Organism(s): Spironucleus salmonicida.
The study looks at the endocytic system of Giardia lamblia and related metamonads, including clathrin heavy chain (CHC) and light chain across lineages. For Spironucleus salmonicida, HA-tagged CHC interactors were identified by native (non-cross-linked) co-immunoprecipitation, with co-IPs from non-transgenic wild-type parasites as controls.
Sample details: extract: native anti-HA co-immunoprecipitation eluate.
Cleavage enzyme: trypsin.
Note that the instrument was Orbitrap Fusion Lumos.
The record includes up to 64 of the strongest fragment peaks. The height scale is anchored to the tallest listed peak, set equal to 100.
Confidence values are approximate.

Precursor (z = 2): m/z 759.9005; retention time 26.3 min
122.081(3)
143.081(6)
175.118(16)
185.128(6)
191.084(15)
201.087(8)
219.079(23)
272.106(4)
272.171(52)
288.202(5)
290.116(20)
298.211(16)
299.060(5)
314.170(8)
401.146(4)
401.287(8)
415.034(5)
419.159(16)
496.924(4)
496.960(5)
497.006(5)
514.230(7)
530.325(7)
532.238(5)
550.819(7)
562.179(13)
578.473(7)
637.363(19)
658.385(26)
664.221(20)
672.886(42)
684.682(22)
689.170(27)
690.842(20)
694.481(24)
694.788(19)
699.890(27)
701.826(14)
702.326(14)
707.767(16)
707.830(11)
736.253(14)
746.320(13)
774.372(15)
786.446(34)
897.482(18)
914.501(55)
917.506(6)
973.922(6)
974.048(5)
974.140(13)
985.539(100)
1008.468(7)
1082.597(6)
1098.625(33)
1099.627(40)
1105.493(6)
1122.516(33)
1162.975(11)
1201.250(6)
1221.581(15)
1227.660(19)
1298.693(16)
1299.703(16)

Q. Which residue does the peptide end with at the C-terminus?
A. That is arginine (R).

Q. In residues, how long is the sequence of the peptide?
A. Length: 14 residues.

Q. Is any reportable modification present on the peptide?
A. None to report.

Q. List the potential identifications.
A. ALIVNSFAQTSDPR, probability 99%

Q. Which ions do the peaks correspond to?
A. 175.118 = y1 | 185.128 = b2 | 272.171 = y2 | 298.211 = b3 | 774.372 = y7 | 1008.468 = y9 | 1105.493 = y10-NH3 | 1122.516 = y10 | 1221.581 = y11